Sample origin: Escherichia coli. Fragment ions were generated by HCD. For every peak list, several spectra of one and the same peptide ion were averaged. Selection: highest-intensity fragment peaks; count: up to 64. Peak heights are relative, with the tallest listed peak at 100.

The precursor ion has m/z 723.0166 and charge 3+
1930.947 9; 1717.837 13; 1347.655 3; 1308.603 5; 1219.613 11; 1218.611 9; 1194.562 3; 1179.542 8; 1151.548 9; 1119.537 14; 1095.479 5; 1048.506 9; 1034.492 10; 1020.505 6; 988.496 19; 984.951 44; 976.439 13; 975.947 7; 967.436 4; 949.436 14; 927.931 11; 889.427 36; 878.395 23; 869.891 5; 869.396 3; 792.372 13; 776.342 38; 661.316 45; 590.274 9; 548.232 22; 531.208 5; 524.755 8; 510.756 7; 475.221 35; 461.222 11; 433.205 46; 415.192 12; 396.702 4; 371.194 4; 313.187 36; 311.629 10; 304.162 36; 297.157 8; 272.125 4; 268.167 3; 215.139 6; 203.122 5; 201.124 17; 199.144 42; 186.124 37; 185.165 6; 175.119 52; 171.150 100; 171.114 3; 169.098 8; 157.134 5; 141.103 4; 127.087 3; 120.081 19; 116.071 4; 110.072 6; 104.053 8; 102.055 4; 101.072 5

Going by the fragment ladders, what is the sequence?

Precursor: m/z 723.0166; charge: 3+; neutral mass: 2166.028 Da.

y fragments, read from the C-terminus, starting with one water and one proton (19.018):
y1 175.119: +156.101 = R
y2 304.162: +129.043 = E
y3 433.205: +129.043 = E
y4 548.232: +115.027 = D
y5 661.316: +113.084 = L/I
y6 776.342: +115.026 = D
y7 889.427: +113.085 = L/I
y8 988.496: +99.069 = V
y9 1119.537: +131.041 = M
y10 1218.611: +99.074 = V
y11 1347.655: +129.044 = E
Taking the last y ion from MH+ leaves 819.38 = residues left unassigned

b ladder (N-terminus first), start = proton (1.007):
b2 199.144: +198.137 = perhaps V + V
b3 313.187: +114.043 = N
b? 949.436: +636.249 = residues left unassigned
b? 1048.506: +99.070 = V
b? 1179.542: +131.036 = M

Joining the ladders at b 313.187 and y 1347.655: 507.20 = residues left unassigned

These steps get as far as [198.137 Da]N[507.20 Da]EVMVLDLDEER, leaving the gaps open. L = Leu or Ile.

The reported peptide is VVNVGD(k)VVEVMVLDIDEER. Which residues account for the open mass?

VV accounts for the 198.137 gap (calc. 198.137).
VGD(k)VV accounts for the 507.20 gap (calc. 507.210).
The whole peptide comes to 2166.028 Da, against 2166.028 measured.

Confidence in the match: 99%
Assigned peaks:
- y1, 175.119
- y2, 304.162
- y3, 433.205
- y4, 548.232
- y5, 661.316
- y6, 776.342
- y7, 889.427
- y8, 988.496
- y9, 1119.537
- y10, 1218.611
- y11, 1347.655
- y15 2+, 878.395
- y16 2+, 927.931
- y17 2+, 984.951
- y18 2+, 1034.492
- b2, 199.144
- b3, 313.187
- b9, 949.436
- b10, 1048.506
- b11, 1179.542
- y3-H2O, 415.192
- y4-NH3, 531.208
- y15-H2O 2+, 869.396
- y15-NH3 2+, 869.891
- y17-H2O 2+, 975.947
- y17-NH3 2+, 976.439
- a2, 171.150
- a10, 1020.505
- a11, 1151.548
- immonium E, 102.055
- immonium M, 104.053
- y10 isotope, 1219.613